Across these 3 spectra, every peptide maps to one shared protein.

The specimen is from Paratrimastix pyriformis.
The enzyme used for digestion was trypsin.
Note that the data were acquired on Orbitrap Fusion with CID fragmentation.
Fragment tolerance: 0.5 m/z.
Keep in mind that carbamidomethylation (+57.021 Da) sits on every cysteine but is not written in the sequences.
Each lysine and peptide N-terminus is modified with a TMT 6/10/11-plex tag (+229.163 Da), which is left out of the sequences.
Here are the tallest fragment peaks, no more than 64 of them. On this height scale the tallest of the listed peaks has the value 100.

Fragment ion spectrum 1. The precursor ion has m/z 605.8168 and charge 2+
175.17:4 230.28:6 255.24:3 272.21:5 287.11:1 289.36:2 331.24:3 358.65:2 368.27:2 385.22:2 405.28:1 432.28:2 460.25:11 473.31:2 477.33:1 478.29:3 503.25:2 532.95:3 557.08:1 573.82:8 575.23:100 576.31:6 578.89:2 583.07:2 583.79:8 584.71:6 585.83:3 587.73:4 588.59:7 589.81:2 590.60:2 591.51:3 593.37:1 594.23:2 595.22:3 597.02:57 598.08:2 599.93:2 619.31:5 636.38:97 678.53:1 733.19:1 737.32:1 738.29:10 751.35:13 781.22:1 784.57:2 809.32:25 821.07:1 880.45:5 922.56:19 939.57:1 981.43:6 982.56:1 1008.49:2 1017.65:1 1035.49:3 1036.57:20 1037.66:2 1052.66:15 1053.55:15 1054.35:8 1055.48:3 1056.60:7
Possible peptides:
* TEDYALNR - 0.99
Marked peaks:
| m/z | ion |
|---|---|
| 575.23 | b(3) |
| 636.38 | y(5) |
| 597.02 | parent-H2O(2+) |
| 809.32 | b(5) |
| 1036.57 | b(7) |
| 922.56 | b(6) |
| 751.35 | y(6) |
| 460.25 | b(2) |
| 738.29 | b(4) |
| 576.31 | b(3) 13C |
| 619.31 | y(5)-NH3 |
| 880.45 | y(7) |
| 272.21 | y(2)-NH3 |
| 175.17 | y(1) |
| 331.24 | b(1) |
| 473.31 | y(4) |
| 1037.66 | b(7) 13C |

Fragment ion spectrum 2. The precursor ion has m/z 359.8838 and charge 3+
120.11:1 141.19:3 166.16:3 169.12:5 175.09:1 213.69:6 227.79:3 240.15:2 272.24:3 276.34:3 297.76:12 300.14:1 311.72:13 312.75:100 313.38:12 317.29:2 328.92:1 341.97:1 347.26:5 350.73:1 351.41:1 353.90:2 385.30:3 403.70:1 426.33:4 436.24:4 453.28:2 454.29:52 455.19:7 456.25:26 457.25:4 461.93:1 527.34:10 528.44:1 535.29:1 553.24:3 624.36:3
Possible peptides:
* SHPAALPR - 0.99
Marked peaks:
| m/z | ion |
|---|---|
| 312.75 | y(6)(2+) |
| 454.29 | b(2) |
| 456.25 | y(4) |
| 311.72 | b(4)(2+) |
| 527.34 | y(5) |
| 455.19 | b(2) 13C |
| 347.26 | b(5)(2+) |
| 426.33 | a(2) |
| 436.24 | b(2)-H2O |
| 457.25 | y(4) 13C |
| 276.34 | b(3)(2+) |
| 385.30 | y(3) |
| 227.79 | b(2)(2+) |
| 624.36 | y(6) |
| 272.24 | y(2) |
| 528.44 | y(5) 13C |

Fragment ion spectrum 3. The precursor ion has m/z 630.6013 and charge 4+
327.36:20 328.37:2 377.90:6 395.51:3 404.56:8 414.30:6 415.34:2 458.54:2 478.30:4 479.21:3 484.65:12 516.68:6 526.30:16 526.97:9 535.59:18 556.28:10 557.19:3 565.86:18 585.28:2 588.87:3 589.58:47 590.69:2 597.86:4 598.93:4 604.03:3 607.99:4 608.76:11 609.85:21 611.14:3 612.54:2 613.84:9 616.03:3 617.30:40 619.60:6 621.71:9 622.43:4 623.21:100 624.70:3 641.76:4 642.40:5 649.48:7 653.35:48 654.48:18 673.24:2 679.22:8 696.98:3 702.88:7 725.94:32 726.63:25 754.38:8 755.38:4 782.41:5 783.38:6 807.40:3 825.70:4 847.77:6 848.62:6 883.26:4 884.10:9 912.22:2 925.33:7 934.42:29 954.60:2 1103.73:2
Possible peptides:
* APQPHRPPTAPAPFATPAAPAAR - 0.99
Marked peaks:
| m/z | ion |
|---|---|
| 623.21 | b(16)(3+) or b(4) |
| 653.35 | y(7) |
| 589.58 | b(15)(3+) |
| 725.94 | b(12)(2+) |
| 934.42 | b(16)(2+) |
| 327.36 | y(7)(2+) |
| 654.48 | y(7) 13C |
| 535.59 | y(11)(2+) |
| 565.86 | b(14)(3+) |
| 526.30 | b(3) |
| 556.28 | y(6) |
| 754.38 | y(8) |
| 414.30 | y(4) |
| 755.38 | y(8) 13C |
| 807.40 | y(9)-H2O |
| 557.19 | y(6) 13C |
| 415.34 | y(4) 13C |

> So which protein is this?
Nuclear pore complex protein Nup98-Nup96 (PAPYR_6845, A0ABQ8ULG2).